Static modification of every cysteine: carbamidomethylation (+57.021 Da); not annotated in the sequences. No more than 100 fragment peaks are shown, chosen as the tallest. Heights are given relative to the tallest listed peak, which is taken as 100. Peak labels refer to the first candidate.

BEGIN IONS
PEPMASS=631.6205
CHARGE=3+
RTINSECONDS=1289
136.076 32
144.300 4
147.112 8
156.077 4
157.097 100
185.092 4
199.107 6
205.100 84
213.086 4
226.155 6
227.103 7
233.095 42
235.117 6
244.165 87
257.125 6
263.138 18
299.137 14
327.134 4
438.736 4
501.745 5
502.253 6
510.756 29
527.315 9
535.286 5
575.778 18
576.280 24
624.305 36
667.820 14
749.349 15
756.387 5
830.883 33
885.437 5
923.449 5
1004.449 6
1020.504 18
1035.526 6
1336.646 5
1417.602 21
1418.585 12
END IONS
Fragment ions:
  147.11 y1
  244.17 y2
  527.32 y5
  756.39 y7
  885.44 y8
  575.78 y10++
  624.31 y11++
  667.82 y12++
  749.35 y13++
  830.88 y14++
  233.10 b2
  226.16 y2-H2O
  205.10 a2
  157.10 int. SP-CO
  185.09 int. SP
  235.12 int. PH
  299.14 int. YY-CO
  327.13 int. YY
  136.08 Y immonium
  576.28 y10++ iso1
Best match: TMYYSPHQENDSPVPK
Estimated probability: 99%
Lower-ranked matches: none
Error: -0.7 ppm | Bond coverage: 10 of 15 | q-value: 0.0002 | Neutral mass: 1891.840 Da | Stretches of unproven order: T1-M2, H7-Q8, N10-D11, S12-V14

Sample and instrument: The specimen is from Nezara viridula. Cleaved with trypsin. The data come from Q Exactive Plus.